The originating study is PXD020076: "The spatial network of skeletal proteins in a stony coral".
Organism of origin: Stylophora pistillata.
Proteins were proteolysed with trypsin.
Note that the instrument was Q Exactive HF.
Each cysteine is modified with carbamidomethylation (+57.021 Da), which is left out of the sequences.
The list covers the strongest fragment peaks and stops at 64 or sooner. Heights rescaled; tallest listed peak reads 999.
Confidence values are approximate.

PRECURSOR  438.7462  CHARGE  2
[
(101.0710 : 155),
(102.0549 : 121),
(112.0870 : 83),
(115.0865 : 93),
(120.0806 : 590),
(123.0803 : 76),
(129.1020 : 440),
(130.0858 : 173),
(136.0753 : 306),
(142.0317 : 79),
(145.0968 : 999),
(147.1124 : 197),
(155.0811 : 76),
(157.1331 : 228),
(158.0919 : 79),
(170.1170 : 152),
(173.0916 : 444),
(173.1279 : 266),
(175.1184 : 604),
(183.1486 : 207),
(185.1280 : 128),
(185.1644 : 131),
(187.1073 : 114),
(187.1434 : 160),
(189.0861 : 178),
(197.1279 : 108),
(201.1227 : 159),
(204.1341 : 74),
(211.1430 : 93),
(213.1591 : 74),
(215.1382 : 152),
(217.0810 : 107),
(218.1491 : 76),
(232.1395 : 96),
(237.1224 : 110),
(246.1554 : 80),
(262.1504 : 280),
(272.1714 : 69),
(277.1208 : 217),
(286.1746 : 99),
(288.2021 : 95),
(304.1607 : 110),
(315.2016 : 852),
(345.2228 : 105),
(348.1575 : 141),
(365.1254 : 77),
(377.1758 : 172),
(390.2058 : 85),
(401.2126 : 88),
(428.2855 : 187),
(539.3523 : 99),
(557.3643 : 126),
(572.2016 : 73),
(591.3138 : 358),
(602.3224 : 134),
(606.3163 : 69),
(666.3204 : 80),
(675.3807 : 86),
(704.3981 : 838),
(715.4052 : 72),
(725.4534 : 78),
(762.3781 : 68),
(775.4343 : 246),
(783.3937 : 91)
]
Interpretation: TALM(diox)IPAK (probable)
PTMs: dioxidation on M4
Chemical formula: C38H69N9O12S
Precursor mass error: -0.9 ppm
Matched intensity: 44%
Bond coverage: 7 of 7
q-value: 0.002
Peak identities:
129.1020  y1-18
130.0858  y1-17
145.0968  a2
147.1124  y1
155.0811  b2-18
173.0916  b2
201.1227  y2-17
218.1491  y2
286.1746  b3
315.2016  y3
348.1575  internal ALM(diox)
390.2058  internal LM(diox)I
428.2855  y4
591.3138  y5
704.3981  y6
775.4343  y7